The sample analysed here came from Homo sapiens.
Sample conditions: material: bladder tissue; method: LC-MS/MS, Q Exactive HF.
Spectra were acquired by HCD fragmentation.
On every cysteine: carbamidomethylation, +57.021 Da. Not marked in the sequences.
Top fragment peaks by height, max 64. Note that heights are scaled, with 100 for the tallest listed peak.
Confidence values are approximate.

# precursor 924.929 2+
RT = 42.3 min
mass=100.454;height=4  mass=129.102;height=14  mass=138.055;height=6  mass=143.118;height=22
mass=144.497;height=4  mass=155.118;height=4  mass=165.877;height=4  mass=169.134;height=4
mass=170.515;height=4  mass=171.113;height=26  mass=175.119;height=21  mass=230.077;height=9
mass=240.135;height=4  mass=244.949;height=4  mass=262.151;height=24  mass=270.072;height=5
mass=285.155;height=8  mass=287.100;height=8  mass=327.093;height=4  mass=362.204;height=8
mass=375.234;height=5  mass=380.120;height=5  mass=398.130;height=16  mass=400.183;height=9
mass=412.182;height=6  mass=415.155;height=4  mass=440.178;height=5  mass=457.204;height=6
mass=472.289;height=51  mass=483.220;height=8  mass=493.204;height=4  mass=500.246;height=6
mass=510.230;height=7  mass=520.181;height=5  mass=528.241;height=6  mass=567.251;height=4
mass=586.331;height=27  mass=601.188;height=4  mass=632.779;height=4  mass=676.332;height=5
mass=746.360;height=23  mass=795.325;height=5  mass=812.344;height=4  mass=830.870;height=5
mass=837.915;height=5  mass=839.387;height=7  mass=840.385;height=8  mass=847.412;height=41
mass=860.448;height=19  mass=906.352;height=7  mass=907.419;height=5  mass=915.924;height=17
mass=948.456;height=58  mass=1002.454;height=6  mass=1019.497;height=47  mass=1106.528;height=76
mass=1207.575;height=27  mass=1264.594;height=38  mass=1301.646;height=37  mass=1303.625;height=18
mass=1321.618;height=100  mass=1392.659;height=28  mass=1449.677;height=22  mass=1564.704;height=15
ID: GLNN(deam)GAGGTSATTCNPLSR
Estimated probability: 0.99
Elemental formula: C72H121N25O30S
Backbone bonds with an ion: 17 of 18
Source protein: Conserved oligomeric Golgi complex subunit 6 (COG6, Q9Y2V7)
Residues: 19-37
Organism: Homo sapiens
Precursor neutral mass: 1847.843 Da
Residues whose order the peaks leave open: G1-L2
What each peak is:
1321.618: y13
1106.528: y10
948.456: y8
472.289: y4
1019.497: y9
847.412: y7
1264.594: y12
1392.659: y14
586.331: y5
1207.575: y11
171.113: b2
262.151: y2
746.360: y6
1449.677: y15
143.118: a2
175.119: y1
915.924: precursor-H2O^2+
1564.704: y16
400.183: b4
230.077: internal NN(deam)
287.100: internal NN(deam)G
285.155: b3
510.230: b6-H2O
528.241: b6
500.246: a6
1002.454: b12
457.204: b5
440.178: b5-NH3
830.870: y17-H2O^2+
375.234: y3
567.251: b7-H2O